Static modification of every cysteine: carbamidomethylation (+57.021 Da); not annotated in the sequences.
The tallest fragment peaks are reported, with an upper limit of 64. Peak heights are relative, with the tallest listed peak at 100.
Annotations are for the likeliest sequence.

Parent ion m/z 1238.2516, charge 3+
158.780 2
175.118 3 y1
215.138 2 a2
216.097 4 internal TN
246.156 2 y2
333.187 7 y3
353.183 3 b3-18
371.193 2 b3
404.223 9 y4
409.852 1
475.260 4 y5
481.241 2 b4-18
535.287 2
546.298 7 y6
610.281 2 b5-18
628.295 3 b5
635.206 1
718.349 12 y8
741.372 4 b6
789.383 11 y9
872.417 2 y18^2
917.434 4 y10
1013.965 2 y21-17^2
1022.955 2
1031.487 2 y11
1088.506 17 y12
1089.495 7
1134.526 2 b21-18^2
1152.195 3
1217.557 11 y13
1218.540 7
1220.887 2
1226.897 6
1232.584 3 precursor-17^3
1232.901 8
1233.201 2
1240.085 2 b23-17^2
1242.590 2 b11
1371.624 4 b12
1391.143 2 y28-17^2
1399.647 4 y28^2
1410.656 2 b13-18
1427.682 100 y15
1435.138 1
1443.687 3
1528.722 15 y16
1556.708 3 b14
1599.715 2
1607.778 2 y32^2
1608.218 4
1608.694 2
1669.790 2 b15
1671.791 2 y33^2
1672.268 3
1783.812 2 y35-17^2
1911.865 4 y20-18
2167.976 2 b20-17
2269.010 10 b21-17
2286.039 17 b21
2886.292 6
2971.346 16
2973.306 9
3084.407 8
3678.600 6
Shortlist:
1) EIQQELSSGRNEGQLNGETNTPIEGNQAGDAAASAR 99%
Chemical formula: C148H242N50O62
Error: +0.2 ppm
Explained intensity: 74%
Bond coverage: 24 of 35
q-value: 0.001
Protein: Protein SON (SON, P18583)
Location: 19-54
Measured neutral mass: 3711.733 Da

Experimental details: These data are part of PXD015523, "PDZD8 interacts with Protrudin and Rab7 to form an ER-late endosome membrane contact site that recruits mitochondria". The sample was sourced from Homo sapiens. The study identifies interaction partners of the ER protein PDZD8 and of Protrudin (ZFYVE27) to characterise an ER–late endosome membrane contact site. Endogenous proteins were immunoprecipitated from crosslinked HCT116 cells with anti-PDZD8 or anti-Protrudin antibodies, or without antibody as control, in three biological replicates each, and analysed by label-free mass spectrometry. Experimental condition: strain: HCT116; material: cells; treatment: DSP crosslinking; extract: immunoprecipitation, on-bead tryptic digest. Proteins were digested with trypsin. Acquired on Q Exactive Plus. Multiply charged fragments may be listed at their singly charged m/z, since the data were charge-deconvoluted.